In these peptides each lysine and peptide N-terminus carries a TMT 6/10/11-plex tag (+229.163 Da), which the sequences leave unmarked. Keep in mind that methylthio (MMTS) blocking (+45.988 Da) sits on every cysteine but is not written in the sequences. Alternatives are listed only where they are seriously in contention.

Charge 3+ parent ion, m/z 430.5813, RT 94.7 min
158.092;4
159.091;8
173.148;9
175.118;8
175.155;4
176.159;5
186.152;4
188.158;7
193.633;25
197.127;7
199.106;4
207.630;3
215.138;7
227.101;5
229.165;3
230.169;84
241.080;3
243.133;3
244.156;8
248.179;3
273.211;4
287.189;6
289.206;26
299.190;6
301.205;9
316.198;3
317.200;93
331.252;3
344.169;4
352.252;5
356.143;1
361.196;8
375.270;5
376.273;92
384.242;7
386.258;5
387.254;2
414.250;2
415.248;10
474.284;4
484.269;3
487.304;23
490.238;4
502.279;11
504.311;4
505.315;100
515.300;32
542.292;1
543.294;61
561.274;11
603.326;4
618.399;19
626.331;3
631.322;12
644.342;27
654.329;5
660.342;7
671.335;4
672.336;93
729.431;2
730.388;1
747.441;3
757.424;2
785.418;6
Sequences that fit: {"SPEELEK": "50%", "SPEEIEK": "50%"}
Neutral mass: 1288.722 Da
Ions assigned (top candidate): 199.106 internal-PE-CO; 215.138 internal-EL-CO; 227.101 internal-PE; 230.169 cleaved tag; 243.133 internal-EL; 244.156 y2-H2O 2+; 289.206 a1; 317.200 b1; 356.143 internal-PEE; 376.273 y1; 386.258 a2; 414.250 b2; 487.304 y2-H2O; 505.315 y2; 515.300 a3; 543.294 b3; 618.399 y3; 644.342 a4; 654.329 b4-H2O; 672.336 b4; 729.431 y4-H2O; 747.441 y4; 757.424 a5; 785.418 b5

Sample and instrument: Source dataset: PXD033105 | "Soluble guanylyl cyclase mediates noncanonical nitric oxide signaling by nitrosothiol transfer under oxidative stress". Species in the dataset: Mus musculus and Rattus norvegicus. Proteolysis: trypsin. Tandem mass spectra were obtained on Q Exactive HF.